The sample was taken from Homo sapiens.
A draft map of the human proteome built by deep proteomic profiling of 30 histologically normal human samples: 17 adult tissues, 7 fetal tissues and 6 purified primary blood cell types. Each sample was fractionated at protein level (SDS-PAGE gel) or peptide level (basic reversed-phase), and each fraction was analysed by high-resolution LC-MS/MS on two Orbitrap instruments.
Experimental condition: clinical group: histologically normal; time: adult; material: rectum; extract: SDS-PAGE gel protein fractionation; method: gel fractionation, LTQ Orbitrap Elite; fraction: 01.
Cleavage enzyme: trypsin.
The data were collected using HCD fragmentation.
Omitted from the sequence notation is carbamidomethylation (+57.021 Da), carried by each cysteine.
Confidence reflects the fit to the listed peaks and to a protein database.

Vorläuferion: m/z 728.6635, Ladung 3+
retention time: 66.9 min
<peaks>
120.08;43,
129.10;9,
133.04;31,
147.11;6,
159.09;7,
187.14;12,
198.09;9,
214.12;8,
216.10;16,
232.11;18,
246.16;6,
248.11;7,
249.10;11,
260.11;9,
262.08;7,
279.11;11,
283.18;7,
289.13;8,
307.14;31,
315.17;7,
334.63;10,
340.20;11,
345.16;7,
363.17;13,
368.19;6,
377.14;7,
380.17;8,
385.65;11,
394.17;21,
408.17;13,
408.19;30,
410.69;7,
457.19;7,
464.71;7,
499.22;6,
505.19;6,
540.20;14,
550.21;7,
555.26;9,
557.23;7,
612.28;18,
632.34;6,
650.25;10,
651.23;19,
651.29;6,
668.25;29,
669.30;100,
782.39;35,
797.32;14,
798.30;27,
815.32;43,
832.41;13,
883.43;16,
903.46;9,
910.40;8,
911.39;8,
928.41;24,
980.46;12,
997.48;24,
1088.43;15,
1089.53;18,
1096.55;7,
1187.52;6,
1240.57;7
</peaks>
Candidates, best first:
- QHNCQFLCVNTLGGFTCK (0.50)
- QHNCQFLCVNTIGGFTCK (0.50)
I/L variants: identical fragment masses.
Neutral mass: 2182.969 Da
Assignments, taking the likeliest candidate: 147.11 y1; 307.14 y2; 408.19 y3; 555.26 y4; 612.28 y5; 669.30 y6; 782.39 y7; 883.43 y8; 997.48 y9; 1096.55 y10; 380.17 b3; 540.20 b4; 668.25 b5; 334.63 b5²⁺; 815.32 b6; 408.17 b6²⁺; 928.41 b7; 464.71 b7²⁺; 1088.43 b8; 1187.52 b9; 129.10 y1-H2O; 289.13 y2-H2O; 248.11 b2-H2O; 249.10 b2-NH3; 650.25 b5-H2O; 651.23 b5-NH3; 797.32 b6-H2O; 798.30 b6-NH3; 910.40 b7-H2O; 198.09 NT-H2O internal; 214.12 VN internal; 216.10 NT internal; 232.11 CV-CO internal; 260.11 CV internal; 262.08 TC internal; 315.17 VNT internal; 363.17 GGFT internal; 550.21 NCQF internal; 120.08 imm. F; 133.04 imm. C(cam)